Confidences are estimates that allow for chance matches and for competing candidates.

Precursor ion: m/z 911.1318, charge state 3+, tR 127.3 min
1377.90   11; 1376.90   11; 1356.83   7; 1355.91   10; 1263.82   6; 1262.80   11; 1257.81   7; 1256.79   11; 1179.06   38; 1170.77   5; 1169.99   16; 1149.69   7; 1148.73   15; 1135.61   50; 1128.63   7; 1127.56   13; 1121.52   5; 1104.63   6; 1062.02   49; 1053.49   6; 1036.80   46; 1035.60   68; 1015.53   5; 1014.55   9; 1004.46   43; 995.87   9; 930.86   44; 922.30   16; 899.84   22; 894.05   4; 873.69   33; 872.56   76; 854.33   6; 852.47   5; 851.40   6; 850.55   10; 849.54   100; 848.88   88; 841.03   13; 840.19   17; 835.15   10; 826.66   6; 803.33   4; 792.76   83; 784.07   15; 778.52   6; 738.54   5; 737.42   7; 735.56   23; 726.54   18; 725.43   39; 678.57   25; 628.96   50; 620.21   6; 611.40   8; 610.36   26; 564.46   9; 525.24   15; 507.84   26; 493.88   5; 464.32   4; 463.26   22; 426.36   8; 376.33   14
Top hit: (+229.16)-HSAPDNYLEVNNLYFDFSK(+229.16) (secure)
Modified residues: a TMT 6/10/11-plex tag on the N-terminus and a TMT 6/10/11-plex tag on K19 | Elemental formula: C120[13C]8H185N27[15N]2O37 | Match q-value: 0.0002 | Protein match: EGF domain-specific O-linked N-acetylglucosamine transferase (PAPYR_4197, A0ABQ8UQH9) | Species: Paratrimastix pyriformis | Measured neutral mass: 2730.374 Da
Fragment annotation:
y1 376.33
y2 463.26
y3 610.36
y4 725.43
y5 872.56
y6 1035.60
y7 1148.73
y8 1262.80
b3 525.24
b5 737.42
b7 1014.55
b7(2+) 507.84
b8 1127.56
b8(2+) 564.46
b9(2+) 628.96
b10(2+) 678.57
b11(2+) 735.56
b12(2+) 792.76
b13(2+) 848.88
b14(2+) 930.86
b15(2+) 1004.46
b13-H2O(2+) 840.19
b6(2+) or a2 426.36
y2 M+1 464.32
y3 M+1 611.40
y4 M+1 726.54
y5 M+1 873.69
b7 M+1 1015.53
b8 M+1 1128.63
y7 M+1 1149.69
y8 M+1 1263.82

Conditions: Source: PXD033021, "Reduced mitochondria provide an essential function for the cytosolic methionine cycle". Organism(s): Paratrimastix pyriformis. Recorded for this sample: material: cells; tmt channels: differential centrifugation subcellular fractions (LOPIT). The digesting enzyme was trypsin. The measurements used Orbitrap Fusion as the mass spectrometer and CID for fragmentation. The fragment scans are low resolution (about ±0.5 m/z).